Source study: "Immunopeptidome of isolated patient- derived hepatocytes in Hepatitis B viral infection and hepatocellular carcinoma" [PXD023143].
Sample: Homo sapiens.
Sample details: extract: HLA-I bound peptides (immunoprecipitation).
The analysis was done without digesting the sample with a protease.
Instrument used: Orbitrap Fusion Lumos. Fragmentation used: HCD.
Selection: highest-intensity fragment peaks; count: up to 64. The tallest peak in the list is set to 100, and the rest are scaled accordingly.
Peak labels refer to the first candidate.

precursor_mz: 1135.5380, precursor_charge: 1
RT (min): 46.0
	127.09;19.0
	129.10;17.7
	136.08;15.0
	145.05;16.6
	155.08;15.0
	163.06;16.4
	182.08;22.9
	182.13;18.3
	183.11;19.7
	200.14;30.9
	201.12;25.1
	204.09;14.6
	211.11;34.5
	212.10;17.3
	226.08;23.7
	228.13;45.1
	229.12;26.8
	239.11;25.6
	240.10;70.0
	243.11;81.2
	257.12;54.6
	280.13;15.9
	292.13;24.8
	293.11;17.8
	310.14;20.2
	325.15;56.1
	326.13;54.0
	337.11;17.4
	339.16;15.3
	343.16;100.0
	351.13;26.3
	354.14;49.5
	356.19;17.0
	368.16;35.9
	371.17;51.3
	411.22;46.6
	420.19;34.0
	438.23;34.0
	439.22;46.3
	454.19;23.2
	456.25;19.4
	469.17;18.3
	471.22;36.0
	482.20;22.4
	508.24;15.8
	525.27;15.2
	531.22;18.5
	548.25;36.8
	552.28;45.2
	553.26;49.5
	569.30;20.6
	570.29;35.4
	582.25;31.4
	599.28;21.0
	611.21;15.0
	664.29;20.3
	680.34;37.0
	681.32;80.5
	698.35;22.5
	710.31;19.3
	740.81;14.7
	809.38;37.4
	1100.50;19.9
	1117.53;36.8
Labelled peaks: {"y1 +Y": 182.08, "y2 +Q": 310.14, "b2 +QV": 228.13, "b3 +D": 343.16, "b4 +L": 456.25, "b5 +N": 570.29, "b6 +Q": 698.35, "y2-H2O": 292.13, "y3-H2O": 420.19, "y4-H2O": 548.25, "b4-H2O": 438.23, "b4-NH3": 439.22, "b5-H2O": 552.28, "b5-NH3": 553.26, "b6-H2O": 680.34, "b6-NH3": 681.32, "b7-NH3": 809.38, "a2": 200.14, "precursor-H2O": 1117.53, "internal LNQ": 356.19, "internal NQQ": 371.17, "internal DLNQ": 471.22, "imm(Y)": 136.08}
Rank 1: QVDLNQQQY (firm)
PTMs: none
Molecular formula: C48H74N14O18
Error: +0.2 ppm
Share of listed intensity explained: 44%
Cleavages seen: 7 of 8
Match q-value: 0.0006
Residues whose order the peaks leave open: Q1-V2